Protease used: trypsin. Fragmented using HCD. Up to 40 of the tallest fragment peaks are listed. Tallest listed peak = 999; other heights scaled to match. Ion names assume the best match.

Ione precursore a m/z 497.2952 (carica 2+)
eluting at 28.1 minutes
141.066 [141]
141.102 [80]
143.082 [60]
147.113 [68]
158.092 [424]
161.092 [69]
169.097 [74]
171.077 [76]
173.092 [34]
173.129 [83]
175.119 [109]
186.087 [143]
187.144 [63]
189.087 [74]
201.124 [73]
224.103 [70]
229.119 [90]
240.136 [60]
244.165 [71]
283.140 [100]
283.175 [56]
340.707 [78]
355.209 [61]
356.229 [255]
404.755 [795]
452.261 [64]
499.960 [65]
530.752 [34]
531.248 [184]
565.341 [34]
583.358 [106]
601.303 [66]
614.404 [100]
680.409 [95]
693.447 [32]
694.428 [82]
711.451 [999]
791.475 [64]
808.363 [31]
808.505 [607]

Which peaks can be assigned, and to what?
* 147.11 = y(1) +K
* 244.17 = y(2) +P
* 614.40 = y(5) +TRL
* 711.45 = y(6) +P
* 356.23 = y(6) 2+
* 808.51 = y(7) +P
* 404.76 = y(7) 2+
* 186.09 = b(2) +NA
* 283.14 = b(3) +P
* 693.45 = y(6)-H2O
* 694.43 = y(6)-NH3
* 791.48 = y(7)-NH3
* 158.09 = a(2)
* 141.10 = int. AP-CO
* 169.10 = int. AP
* 355.21 = int. PTR
* 452.26 = int. PPTR

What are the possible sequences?
NAPPTRLPK, almost certain

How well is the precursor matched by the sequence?
Expected m/z 497.2956; deviation -0.9 ppm.

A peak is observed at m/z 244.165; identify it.
The m/z 244.165 peak is y(2), meaning the last 2 residues (PK), charge 1+.